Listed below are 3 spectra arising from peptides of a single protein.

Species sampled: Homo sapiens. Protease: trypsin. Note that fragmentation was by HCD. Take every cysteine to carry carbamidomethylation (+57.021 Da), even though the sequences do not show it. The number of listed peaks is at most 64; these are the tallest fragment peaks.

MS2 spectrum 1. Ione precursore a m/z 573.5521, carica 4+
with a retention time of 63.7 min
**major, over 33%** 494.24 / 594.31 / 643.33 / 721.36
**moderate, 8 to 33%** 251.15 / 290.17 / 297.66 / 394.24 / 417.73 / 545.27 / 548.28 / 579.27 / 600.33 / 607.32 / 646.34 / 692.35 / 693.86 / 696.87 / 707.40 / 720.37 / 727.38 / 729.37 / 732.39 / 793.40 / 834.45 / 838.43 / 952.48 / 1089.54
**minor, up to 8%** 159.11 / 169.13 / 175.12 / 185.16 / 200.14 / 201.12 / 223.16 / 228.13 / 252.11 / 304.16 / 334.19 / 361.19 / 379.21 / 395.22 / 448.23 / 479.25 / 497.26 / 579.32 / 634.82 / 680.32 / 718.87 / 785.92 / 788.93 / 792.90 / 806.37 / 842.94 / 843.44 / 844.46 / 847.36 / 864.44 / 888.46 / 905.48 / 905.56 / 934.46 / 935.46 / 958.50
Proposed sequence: HLQDINIATPVHNMLPGHQR (secure)
Peak assignments: y1 175.12; int IN-CO 200.14; a2 223.16; int IN 228.13; b2 251.15; int HN 252.11; y5²⁺ 297.66; b5²⁺ 304.16; int PVH 334.19; b6²⁺ 361.19; b3 379.21; b7²⁺ 417.73; int PVHN 448.23; b4 494.24; y4 497.26; y9²⁺ 545.27; int PVHNM 579.27; a5 579.32; y5 594.31; b5 607.32; y11-NH3²⁺ 634.82; y11²⁺ 643.33; int PVHNML 692.35; y12²⁺ 693.86; y6 707.40; b13-NH3²⁺ 718.87; y13-H2O²⁺ 720.37; b6 721.36; b13²⁺ 727.38; y13²⁺ 729.37; y14²⁺ 785.92; b14²⁺ 792.90; b14²⁺ iso1 793.40; b7 834.45; y7 838.43; y15²⁺ 842.94; y15²⁺ iso1 843.44; b8-NH3 888.46; b8 905.48; y8-NH3 935.46; y8 952.48; y9 1089.54

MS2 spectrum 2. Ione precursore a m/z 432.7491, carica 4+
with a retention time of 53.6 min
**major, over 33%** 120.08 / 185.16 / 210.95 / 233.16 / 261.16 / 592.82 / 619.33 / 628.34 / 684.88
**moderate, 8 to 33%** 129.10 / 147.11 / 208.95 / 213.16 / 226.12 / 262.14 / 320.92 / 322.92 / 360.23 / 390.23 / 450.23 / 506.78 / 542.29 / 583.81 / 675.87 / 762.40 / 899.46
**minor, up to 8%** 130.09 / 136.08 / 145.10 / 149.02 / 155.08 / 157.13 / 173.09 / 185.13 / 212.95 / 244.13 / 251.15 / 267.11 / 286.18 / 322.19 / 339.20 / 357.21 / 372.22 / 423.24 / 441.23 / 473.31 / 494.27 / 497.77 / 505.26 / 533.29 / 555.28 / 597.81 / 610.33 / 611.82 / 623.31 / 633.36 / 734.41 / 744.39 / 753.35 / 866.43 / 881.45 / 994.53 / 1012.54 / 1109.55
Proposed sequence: FIVLATALHEKDKDK (secure)
Peak assignments: imm F 120.08; y1-H2O 129.10; y1-NH3 130.09; int AT-CO 145.10; y1 147.11; int AT-H2O 155.08; int LA-CO 157.13; int AT 173.09; int LA 185.13; int IV-CO 185.16; int IV 213.16; a2 233.16; y2-H2O 244.13; int LH 251.15; b2 261.16; y2 262.14; int HE 267.11; int LAT 286.18; int ALH 322.19; int LATA 357.21; b3 360.23; y3-H2O 372.22; y3 390.23; int TALH 423.24; y7-H2O²⁺ 441.23; y7²⁺ 450.23; b4 473.31; y8-H2O²⁺ 497.77; y4 505.26; y8²⁺ 506.78; y9-H2O²⁺ 533.29; y9²⁺ 542.29; y10-H2O²⁺ 583.81; y10²⁺ 592.82; y11-H2O²⁺ 619.33; y11²⁺ 628.34; y5 633.36; y12-H2O²⁺ 675.87; y12²⁺ 684.88; y13²⁺ 734.41; y6-H2O 744.39; y6 762.40; y7-H2O 881.45; y7 899.46; y8-H2O 994.53; y8 1012.54

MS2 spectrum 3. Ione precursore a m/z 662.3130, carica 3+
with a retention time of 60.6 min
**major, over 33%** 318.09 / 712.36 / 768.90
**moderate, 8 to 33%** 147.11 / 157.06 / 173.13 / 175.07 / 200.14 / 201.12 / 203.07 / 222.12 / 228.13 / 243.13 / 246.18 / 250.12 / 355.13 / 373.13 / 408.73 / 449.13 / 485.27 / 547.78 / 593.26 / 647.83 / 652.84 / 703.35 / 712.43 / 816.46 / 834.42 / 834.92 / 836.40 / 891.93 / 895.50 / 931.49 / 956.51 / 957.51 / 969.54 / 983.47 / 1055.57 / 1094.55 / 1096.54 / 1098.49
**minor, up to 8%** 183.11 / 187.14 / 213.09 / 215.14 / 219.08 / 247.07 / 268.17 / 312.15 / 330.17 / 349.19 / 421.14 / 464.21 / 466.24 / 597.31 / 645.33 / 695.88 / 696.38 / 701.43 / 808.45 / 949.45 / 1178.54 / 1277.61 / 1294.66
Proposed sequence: SDDMIETVYN(+0.98)DRGEIVK (secure)
Peak assignments: y1 147.11; int TV-CO 173.13; a2 175.07; int TV-H2O 183.11; int TV 201.12; b2 203.07; int IE-CO 215.14; int DM-CO 219.08; int IE 243.13; y2 246.18; int DM 247.07; int ETV-H2O 312.15; b3 318.09; int ETV 330.17; y7²⁺ 408.73; a4 421.14; b4 449.13; y8²⁺ 466.24; y9²⁺ 547.78; y10²⁺ 597.31; y11²⁺ 647.83; y6 701.43; y12-H2O²⁺ 703.35; y12²⁺ 712.36; y13²⁺ 768.90; y7 816.46; y14²⁺ 834.42; y14²⁺ iso1 834.92; y15²⁺ 891.93; y8 931.49; y16²⁺ 949.45; y9 1094.55; y11 1294.66

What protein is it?
Rho guanine nucleotide exchange factor 10 (ARHGEF10, O15013).

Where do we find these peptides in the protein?
SDDMIETVYNDRGEIVK (644-660), HLQDINIATPVHNMLPGHQR (1142-1161), FIVLATALHEKDKDK (1214-1228).

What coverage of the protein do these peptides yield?
Residue count: 52 covered of 1369 total (4%).